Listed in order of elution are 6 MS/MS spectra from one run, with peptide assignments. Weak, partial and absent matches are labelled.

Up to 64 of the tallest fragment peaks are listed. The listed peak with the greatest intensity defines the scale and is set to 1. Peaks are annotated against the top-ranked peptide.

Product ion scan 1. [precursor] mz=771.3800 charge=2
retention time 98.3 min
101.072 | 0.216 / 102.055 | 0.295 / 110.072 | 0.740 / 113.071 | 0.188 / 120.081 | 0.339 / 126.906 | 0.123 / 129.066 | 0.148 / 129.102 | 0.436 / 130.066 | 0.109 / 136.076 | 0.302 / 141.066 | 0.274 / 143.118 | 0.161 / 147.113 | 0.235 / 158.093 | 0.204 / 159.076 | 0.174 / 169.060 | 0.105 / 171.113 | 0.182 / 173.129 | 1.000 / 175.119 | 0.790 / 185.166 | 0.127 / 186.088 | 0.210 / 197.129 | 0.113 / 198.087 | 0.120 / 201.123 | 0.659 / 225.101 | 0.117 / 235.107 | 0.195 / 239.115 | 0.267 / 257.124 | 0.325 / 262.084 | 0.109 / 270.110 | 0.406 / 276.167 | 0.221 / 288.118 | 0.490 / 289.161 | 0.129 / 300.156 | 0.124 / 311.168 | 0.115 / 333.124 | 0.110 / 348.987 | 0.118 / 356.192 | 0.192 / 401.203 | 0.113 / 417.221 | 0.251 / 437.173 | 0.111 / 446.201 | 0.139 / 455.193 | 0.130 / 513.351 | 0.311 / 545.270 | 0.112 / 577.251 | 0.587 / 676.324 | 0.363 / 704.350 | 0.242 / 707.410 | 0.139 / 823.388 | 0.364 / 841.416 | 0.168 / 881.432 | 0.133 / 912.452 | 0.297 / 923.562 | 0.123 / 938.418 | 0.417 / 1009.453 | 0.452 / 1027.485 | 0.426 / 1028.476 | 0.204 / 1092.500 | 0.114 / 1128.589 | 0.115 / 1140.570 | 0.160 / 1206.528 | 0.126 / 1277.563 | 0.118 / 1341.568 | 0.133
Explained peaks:
175.119  y1 +R
276.167  y2 +T
704.350  y6
841.416  y7 +H
912.452  y8 +A
1027.485  y9 +D
1140.570  y10 +L
159.076  b2 +AS
288.118  b3 +E
401.203  b4 +L
158.093  y1-NH3
141.066  b2-H2O
270.110  b3-H2O
300.156  int LDA
102.055  immonium E
110.072  immonium H
Assignment: ASELLDAHEVAETR at M+1 (0.99)
Calculated monoisotopic mass: 1539.7529 Da
Neutral mass: 1540.745 Da (M+1 peak)

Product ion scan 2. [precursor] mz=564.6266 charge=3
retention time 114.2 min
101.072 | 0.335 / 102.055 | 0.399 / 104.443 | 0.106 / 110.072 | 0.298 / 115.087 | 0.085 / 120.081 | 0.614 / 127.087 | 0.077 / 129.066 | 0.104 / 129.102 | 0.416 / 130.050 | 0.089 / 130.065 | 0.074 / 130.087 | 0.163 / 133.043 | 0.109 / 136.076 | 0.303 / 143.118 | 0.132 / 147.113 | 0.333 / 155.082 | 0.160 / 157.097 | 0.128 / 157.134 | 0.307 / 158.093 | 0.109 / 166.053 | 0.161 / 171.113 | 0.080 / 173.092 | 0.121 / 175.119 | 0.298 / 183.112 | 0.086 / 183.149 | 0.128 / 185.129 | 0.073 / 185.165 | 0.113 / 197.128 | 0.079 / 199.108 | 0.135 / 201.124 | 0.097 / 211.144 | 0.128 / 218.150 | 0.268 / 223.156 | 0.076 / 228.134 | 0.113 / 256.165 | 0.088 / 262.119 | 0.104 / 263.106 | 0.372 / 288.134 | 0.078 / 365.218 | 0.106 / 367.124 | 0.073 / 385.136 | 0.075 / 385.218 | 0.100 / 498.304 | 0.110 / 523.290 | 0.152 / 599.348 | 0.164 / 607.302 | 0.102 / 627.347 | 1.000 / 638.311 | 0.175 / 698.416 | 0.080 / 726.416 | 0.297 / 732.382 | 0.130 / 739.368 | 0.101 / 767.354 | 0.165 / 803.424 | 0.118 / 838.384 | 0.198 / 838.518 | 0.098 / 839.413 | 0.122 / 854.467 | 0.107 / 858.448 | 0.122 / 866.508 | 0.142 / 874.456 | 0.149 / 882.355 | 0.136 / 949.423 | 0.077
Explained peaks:
147.113  y1 +K
218.150  y2 +A
739.368  y7
129.102  y1-H2O
130.087  y1-NH3
201.124  y2-NH3
288.134  y6-NH3^2
101.072  a1
102.055  immonium E
120.081  immonium F
Assignment: QRPQVTEIFTSADAK at M+1 (0.20) / QRPQ(+0.98)VTEIFTSADAK (0.15) / anything else (0.65)
Deamidation and a 13C precursor both add about 1 Da.
Neutral mass: 1690.858 Da (M+1 peak)

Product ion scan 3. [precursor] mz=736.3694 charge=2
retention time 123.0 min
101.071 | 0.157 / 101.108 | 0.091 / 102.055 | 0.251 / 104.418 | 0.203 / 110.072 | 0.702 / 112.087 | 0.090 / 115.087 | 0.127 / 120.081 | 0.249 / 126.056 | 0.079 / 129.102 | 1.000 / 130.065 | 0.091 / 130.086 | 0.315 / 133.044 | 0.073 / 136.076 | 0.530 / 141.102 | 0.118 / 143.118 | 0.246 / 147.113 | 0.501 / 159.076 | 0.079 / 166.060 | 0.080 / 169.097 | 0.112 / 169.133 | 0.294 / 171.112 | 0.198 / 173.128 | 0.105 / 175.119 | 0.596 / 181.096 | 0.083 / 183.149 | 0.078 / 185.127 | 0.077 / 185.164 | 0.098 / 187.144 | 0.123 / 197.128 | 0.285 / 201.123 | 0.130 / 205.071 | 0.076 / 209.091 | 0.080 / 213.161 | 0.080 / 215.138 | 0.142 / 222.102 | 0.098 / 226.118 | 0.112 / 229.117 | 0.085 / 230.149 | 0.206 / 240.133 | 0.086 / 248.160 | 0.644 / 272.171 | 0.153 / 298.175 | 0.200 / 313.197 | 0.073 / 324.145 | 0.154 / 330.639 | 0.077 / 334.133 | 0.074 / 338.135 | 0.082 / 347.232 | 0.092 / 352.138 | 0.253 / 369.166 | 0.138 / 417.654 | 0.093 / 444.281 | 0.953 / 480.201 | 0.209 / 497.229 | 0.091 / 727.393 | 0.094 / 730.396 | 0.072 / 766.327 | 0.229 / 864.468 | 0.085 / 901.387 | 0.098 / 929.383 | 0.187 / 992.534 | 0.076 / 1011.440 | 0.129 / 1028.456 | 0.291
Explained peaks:
147.113  y1 +K
248.160  y2 +T
347.232  y3 +V
444.281  y4 +P
864.468  y8
992.534  y9 +Q
352.138  b2 +(+27.99)-WH
480.201  b3 +Q
766.327  b6 +QTG
929.383  b7 +Y
1028.456  b8 +V
129.102  y1-H2O
130.086  y1-NH3
230.149  y2-H2O
334.133  b2-H2O
1011.440  b8-NH3
324.145  a2
159.076  int TG
169.133  int VP-CO
173.128  int VT-CO
197.128  int VP
201.123  int VT
298.175  int PVT
101.071  immonium Q
101.108  immonium K
110.072  immonium H
136.076  immonium Y
Assignment: (+27.99)-WHQQTGYVPVTK (0.90)
Calculated monoisotopic mass: 1470.7256 Da
Neutral mass: 1470.724 Da

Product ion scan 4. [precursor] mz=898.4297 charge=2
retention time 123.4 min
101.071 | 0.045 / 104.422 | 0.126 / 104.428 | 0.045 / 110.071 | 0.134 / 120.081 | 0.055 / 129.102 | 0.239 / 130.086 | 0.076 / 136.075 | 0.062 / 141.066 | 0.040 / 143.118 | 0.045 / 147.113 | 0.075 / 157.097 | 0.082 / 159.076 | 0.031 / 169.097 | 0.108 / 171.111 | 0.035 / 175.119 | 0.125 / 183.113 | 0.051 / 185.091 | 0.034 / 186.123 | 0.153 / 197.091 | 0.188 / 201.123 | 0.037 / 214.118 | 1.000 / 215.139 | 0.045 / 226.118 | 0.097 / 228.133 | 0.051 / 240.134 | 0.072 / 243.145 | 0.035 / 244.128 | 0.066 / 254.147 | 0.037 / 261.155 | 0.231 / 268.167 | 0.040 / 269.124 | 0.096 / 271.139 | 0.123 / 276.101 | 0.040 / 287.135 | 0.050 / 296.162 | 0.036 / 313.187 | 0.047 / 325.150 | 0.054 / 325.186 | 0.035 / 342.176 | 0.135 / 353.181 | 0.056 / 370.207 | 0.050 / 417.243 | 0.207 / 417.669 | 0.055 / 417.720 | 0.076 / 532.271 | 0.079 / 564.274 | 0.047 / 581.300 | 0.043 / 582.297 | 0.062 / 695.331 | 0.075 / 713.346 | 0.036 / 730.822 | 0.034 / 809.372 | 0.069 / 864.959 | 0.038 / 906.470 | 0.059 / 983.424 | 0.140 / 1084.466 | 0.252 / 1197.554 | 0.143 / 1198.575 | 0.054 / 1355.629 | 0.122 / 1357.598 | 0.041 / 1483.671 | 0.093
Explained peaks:
147.113  y1 +K
261.155  y2 +N
417.243  y4 +GV
532.271  y5 +D
695.331  y6 +Y
809.372  y7 +N
983.424  y8 +C(+71.04)
1084.466  y9 +T
1197.554  y10 +I
1355.629  y12 +GT
1483.671  y14 +GA
214.118  b2 +VN
313.187  b3 +V
370.207  b4 +G
129.102  y1-H2O
130.086  y1-NH3
243.145  y2-H2O
244.128  y2-NH3
197.091  b2-NH3
296.162  b3-NH3
353.181  b4-NH3
581.300  b7-H2O
582.297  b7-NH3
186.123  a2
141.066  int GT-H2O
157.097  int VG
159.076  int GT
215.139  int TI
228.133  int VGA
271.139  int NVG
276.101  int TC(+71.04)
287.135  int GAGT
342.176  int NVGA
136.075  immonium Y
Assignment: VNVGAGTITC(+71.04)NYDGVNK (0.90)
Calculated monoisotopic mass: 1794.8570 Da
Neutral mass: 1794.845 Da

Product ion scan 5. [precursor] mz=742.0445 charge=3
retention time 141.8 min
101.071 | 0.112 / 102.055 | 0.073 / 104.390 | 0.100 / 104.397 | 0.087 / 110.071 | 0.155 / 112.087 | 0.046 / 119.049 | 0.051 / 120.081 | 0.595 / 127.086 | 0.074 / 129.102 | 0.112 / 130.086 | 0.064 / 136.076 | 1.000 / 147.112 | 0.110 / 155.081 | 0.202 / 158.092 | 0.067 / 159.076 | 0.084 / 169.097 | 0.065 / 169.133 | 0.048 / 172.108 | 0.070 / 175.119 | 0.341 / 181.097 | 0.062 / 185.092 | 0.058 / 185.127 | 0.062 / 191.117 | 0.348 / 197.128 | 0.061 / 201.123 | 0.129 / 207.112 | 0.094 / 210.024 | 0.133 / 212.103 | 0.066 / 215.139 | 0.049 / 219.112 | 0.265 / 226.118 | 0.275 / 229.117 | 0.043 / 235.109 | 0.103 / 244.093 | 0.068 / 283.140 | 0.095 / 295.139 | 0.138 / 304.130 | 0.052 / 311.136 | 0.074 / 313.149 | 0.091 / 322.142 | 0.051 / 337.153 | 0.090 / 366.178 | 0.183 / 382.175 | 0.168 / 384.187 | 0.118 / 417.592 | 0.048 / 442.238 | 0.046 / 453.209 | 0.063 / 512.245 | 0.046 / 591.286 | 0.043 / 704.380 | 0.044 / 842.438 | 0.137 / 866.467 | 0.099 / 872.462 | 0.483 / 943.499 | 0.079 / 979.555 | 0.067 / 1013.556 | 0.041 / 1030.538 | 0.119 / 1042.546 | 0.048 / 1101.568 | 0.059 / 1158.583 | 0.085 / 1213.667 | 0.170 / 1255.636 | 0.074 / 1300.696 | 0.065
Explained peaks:
175.119  y1 +R
866.467  y7
979.555  y8 +L
1213.667  y10 +PH
1300.696  y11 +S
842.438  y16^2
219.112  b2 +AF
382.175  b3 +Y
453.209  b4 +A
158.092  y1-NH3
191.117  a2
127.086  int PG-CO
155.081  int PG
159.076  int AS
185.092  int SP
201.123  int LS
207.112  int YA-CO
226.118  int PGA
235.109  int YA
283.140  int PGAG
311.136  int FY
313.149  int ASPG
384.187  int PGAGT
102.055  immonium E
110.071  immonium H
112.087  immonium R-NH3
120.081  immonium F
136.076  immonium Y
Assignment: AFYASPGAGTSPHLSSELFKR at M+1 (0.90)
Calculated monoisotopic mass: 2222.1120 Da
Neutral mass: 2223.112 Da (M+1 peak)

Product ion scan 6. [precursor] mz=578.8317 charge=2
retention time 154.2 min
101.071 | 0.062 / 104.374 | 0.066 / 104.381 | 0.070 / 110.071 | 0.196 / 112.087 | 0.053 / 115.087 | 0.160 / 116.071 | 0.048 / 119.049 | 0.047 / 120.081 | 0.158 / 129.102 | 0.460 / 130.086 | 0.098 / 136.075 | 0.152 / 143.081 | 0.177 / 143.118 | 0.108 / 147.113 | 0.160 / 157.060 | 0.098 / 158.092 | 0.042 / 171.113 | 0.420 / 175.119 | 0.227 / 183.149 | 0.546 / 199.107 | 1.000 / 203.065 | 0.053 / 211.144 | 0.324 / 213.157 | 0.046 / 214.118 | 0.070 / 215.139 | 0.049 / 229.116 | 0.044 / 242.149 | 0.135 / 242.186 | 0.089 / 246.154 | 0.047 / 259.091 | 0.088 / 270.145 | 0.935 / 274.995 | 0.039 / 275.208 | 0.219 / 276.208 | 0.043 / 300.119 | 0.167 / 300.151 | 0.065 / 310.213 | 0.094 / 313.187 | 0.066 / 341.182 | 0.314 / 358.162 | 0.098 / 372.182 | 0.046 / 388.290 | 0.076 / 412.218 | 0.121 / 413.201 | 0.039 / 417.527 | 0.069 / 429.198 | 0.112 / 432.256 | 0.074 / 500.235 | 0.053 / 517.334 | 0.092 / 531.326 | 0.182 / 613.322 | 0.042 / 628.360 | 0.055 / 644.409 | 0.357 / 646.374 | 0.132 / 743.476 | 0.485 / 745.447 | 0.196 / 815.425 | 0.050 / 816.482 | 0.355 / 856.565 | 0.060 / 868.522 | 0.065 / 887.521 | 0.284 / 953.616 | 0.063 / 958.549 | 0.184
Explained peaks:
147.113  y1 +K
275.208  y2 +K
388.290  y3 +L
517.334  y4 +E
646.374  y5 +E
745.447  y6 +V
816.482  y7 +A
887.521  y8 +A
958.549  y9 +A
199.107  b2 +(+27.99)-AV
270.145  b3 +A
341.182  b4 +A
412.218  b5 +A
129.102  y1-H2O
130.086  y1-NH3
628.360  y5-H2O
171.113  a2
242.149  a3
313.187  a4
115.087  int AA-CO
143.081  int AA
214.118  int AAA
229.116  int VE
242.186  int LK
259.091  int EE
358.162  int VEE
429.198  int AVEE
Assignment: (+27.99)-AVAAAVEELKK (0.85) / anything else (0.15)
Calculated monoisotopic mass: 1155.6499 Da
Neutral mass: 1155.649 Da

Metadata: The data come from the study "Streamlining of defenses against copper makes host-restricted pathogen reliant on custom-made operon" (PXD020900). Sample origin: Bordetella bronchiseptica. French press lysis; ultracentrifugation into soluble and insoluble fractions; short SDS-PAGE stacking, one gel slice per sample, in-gel trypsin digestion; nanoLC C18 500 mm, 170 min gradient; Q Exactive HCD top-15 DDA. Recorded for this sample: material: cells; medium: Stainer-Scholte medium. The digest was prepared with trypsin. The mass spectrometer was Q Exactive.